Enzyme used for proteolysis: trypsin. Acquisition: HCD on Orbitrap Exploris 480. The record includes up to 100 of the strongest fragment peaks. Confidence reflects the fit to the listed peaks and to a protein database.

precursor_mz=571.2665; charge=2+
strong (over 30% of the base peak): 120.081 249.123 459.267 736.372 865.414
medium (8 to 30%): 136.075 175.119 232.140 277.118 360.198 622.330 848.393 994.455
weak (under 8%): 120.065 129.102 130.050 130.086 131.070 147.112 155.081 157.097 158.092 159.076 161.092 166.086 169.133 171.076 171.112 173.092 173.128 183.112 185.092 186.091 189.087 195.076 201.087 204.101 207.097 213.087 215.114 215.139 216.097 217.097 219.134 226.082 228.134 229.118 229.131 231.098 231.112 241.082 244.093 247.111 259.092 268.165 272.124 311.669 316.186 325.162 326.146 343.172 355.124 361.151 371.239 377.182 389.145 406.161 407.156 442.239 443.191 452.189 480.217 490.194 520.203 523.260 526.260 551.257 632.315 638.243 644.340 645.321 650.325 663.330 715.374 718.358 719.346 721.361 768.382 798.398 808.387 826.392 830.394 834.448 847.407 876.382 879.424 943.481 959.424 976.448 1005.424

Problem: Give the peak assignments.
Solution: Imm-F (120.08); Imm-Y (136.08); y1-NH3+ (158.09); y1+ (175.12); y2-NH3+ (215.11); EN-CO internal (216.10); EN-H2O internal (226.08); VQ internal (228.13); EE-CO internal (231.10); y2+ (232.14); EE-H2O internal (241.08); EN internal (244.09); a2+ (249.12); EE internal (259.09); b2+ (277.12); y5++ (311.67); y3-NH3+ (343.17); y3+ (360.20); NYV internal (377.18); ENY-H2O internal (389.15); b3+ (406.16); ENY internal (407.16); y4-NH3+ (442.24); y4+ (459.27); b4+ (520.20); y5+ (622.33); y6-NH3+ (719.35); y6+ (736.37); y7-H2O+ (847.41); y7-NH3+ (848.39); y7+ (865.41); y8-H2O+ (976.45); y8+ (994.46)

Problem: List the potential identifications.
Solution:
1. FEENYVQGR (99%)

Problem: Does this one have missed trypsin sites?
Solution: Missed sites: 0.

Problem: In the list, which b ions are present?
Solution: b2, b3 and b4.

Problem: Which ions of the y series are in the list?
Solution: y1, y2, y3, y4, y5, y6, y7 and y8.